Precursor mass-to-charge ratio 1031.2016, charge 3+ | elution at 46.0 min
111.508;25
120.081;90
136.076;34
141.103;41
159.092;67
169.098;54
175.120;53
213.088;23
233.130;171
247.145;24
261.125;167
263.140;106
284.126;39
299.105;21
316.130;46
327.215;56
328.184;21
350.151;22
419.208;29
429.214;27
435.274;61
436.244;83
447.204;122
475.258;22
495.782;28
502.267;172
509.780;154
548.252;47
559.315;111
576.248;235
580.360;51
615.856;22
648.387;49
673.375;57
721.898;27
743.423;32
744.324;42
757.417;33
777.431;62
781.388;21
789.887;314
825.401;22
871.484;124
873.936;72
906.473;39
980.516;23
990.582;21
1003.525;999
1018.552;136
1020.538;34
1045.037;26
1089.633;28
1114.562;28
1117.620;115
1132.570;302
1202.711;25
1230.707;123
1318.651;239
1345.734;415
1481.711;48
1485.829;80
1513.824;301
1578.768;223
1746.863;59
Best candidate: VARPGVYQFVLDPAPYWEPEENVFIR
Reliability: 99%
Theoretical neutral mass: 3090.5603 Da | Error: +7.3 ppm | Intensity explained: 95% | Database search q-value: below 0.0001 | Protein: Nickel transport complex, NikM subunit, transmembrane (DVU_2769, Q727T5) | Organism: Nitratidesulfovibrio vulgaris
Fragment ions:
111.508;25 [?]
120.081;90 [imm F]
136.076;34 [imm Y]
141.103;41 [int PA-CO]
159.092;67 [imm W]
169.098;54 [int PA]
175.120;53 [y1]
213.088;23 [int DP]
233.130;171 [int PY-CO]
247.145;24 [int FV]
261.125;167 [int PY]
263.140;106 [int VY]
284.126;39 [int DPA]
299.105;21 [?]
316.130;46 [int WE]
327.215;56 [b3]
328.184;21 [?]
350.151;22 [int YW]
419.208;29 [?]
429.214;27 [int PAPY]
435.274;61 [y3]
436.244;83 [b8++]
447.204;122 [int PYW]
475.258;22 [int FVLD]
495.782;28 [?]
502.267;172 [y8++]
509.780;154 [b9++]
548.252;47 [?]
559.315;111 [b10++]
576.248;235 [int PYWE]
580.360;51 [b6]
615.856;22 [b11++]
648.387;49 [y5]
673.375;57 [b12++]
721.898;27 [b13++]
743.423;32 [b7]
744.324;42 [?]
757.417;33 [b14++]
777.431;62 [y6]
781.388;21 [?]
789.887;314 [y12++]
825.401;22 [y13++]
871.484;124 [b8]
873.936;72 [y14++]
906.473;39 [y7]
980.516;23 [b17++]
990.582;21 [?]
1003.525;999 [y8]
1018.552;136 [b9]
1020.538;34 [?]
1045.037;26 [b18++]
1089.633;28 [a10]
1114.562;28 [y9-H2O]
1117.620;115 [b10]
1132.570;302 [y9]
1202.711;25 [a11]
1230.707;123 [b11]
1318.651;239 [y10]
1345.734;415 [b12]
1481.711;48 [y11]
1485.829;80 [a14]
1513.824;301 [b14]
1578.768;223 [y12]
1746.863;59 [y14]

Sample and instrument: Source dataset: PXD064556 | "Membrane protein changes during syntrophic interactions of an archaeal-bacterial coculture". The study's record names Nitratidesulfovibrio vulgaris str. Hildenborough and Methanococcus maripaludis S2. The sample: material: whole cells; medium: CCMA medium, anaerobic, 37 °C; time: stationary phase. For digestion, trypsin was used. The spectra come from Orbitrap Exploris 480, and fragmentation was by HCD.